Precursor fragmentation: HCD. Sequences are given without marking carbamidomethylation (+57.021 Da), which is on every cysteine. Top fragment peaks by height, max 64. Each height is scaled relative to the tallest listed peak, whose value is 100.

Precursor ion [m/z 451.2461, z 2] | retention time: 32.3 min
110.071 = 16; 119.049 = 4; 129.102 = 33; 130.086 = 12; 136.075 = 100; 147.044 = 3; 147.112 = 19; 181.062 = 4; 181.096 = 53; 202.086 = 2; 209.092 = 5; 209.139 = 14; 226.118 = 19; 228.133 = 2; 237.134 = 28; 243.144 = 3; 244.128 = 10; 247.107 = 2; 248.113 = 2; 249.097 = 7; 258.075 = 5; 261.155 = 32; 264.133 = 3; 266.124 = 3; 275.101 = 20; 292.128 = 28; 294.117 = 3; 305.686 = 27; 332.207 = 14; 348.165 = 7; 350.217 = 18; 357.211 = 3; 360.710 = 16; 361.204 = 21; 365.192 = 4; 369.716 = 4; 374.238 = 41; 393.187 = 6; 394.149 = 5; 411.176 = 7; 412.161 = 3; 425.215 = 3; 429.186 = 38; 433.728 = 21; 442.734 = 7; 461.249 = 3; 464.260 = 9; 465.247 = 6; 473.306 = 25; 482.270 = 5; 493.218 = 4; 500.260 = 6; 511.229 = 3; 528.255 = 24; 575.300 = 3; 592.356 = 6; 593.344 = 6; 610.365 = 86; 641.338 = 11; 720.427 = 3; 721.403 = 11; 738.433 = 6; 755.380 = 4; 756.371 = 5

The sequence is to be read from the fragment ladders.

The uncharged mass of the precursor at m/z 451.2461 (2+) is 900.478 Da.

y ladder (C-terminus first), start = water + proton (19.018):
y1 147.112: +128.094 = K
y2 261.155: +114.043 = N
y3 374.238: +113.083 = L/I
y4 473.306: +99.068 = V
y5 610.365: +137.059 = H
Beyond the last y ion, up to the whole peptide (MH+): 291.12 = a gap that may be Q + Y (this step gives no order)

b ions, from the N-terminus, starting at a proton (1.007):
b2 292.128: +291.121 = a gap that may be Q + Y (this step gives no order)
b3 429.186: +137.058 = H
b4 528.255: +99.069 = V
b5 641.338: +113.083 = L/I
b6 755.380: +114.042 = N
MH+ minus water minus the last b ion: 128.09 = K

Partial sequence: [291.121 Da]HVLNK. Mass does not tell L from I, so L stands for either.

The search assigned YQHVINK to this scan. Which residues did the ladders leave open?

YQ accounts for the 291.121 gap (calc. 291.122).
Calculated mass 900.482 Da; observed 900.478 Da.

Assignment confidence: 0.99
Interpreted peaks: 110.071 [imm. H] | 129.102 [y1-H2O] | 130.086 [y1-NH3] | 136.075 [imm. Y] | 147.112 [y1] | 209.139 [internal-HV-CO] | 228.133 [internal-IN] | 237.134 [internal-HV] | 243.144 [y2-H2O] | 244.128 [y2-NH3] | 261.155 [y2] | 264.133 [a2] | 266.124 [internal-QH] | 275.101 [b2-NH3] | 292.128 [b2] | 305.686 [y5^2] | 350.217 [internal-HVI] | 357.211 [y3-NH3] | 361.204 [y6-NH3^2] | 365.192 [internal-QHV] | 369.716 [y6^2] | 374.238 [y3] | 411.176 [b3-H2O] | 412.161 [b3-NH3] | 429.186 [b3] | 442.734 [precursor-NH3^2] | 464.260 [internal-HVIN] | 473.306 [y4] | 500.260 [a4] | 511.229 [b4-NH3] | 528.255 [b4] | 593.344 [y5-NH3] | 610.365 [y5] | 641.338 [b5] | 721.403 [y6-NH3] | 755.380 [b6]